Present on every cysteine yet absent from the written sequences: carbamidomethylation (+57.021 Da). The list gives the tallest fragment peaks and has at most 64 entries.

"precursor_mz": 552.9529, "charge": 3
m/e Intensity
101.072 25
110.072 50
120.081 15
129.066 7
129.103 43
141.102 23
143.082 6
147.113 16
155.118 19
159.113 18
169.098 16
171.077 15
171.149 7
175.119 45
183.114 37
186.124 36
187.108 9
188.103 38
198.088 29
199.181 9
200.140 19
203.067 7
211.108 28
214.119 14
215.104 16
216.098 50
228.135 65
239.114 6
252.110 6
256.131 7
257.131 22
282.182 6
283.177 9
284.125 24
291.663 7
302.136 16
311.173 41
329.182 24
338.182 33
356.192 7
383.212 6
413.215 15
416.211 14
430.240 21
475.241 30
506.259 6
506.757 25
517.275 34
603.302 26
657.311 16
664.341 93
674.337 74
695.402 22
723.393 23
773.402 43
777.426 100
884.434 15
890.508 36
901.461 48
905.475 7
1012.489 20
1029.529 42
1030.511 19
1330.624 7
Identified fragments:
175.119 → y1
338.182 → y2
475.241 → y3
603.302 → y4
674.337 → y5
773.402 → y6
901.461 → y7
1029.529 → y8
1330.624 → y11
228.135 → b2
884.434 → b8
657.311 → y5-NH3
1012.489 → y8-NH3
506.757 → y8-NH3 2+
211.108 → b2-NH3
200.140 → a2
284.125 → VDS-H2O internal
302.136 → VDS internal
356.192 → VQQ internal
101.072 → immonium Q
110.072 → immonium H
Possible identities:
1) INVDSVQQVAQHYR, 0.99
Modified residues: none
Elemental formula: C71H113N23O23
Calculated mass: 1655.8380 Da
Cleavages seen: 10 of 13
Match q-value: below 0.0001
Precursor neutral mass: 1655.837 Da
Stretches of unproven order: I1-N2, D4-V6

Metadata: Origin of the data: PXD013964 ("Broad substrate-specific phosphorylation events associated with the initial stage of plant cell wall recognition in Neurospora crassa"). Species sampled: Neurospora crassa. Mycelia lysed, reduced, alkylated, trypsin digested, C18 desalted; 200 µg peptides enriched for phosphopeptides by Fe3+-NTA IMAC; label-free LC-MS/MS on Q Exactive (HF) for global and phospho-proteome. Sample details: strain: FGSC 2489; genotype: wild type; medium: Vogel's salts, pre-grown on 2% sucrose; treatment: D-galacturonic acid + L-rhamnose; dose: 1 mM each; time: 2 minute. For digestion, trypsin was used.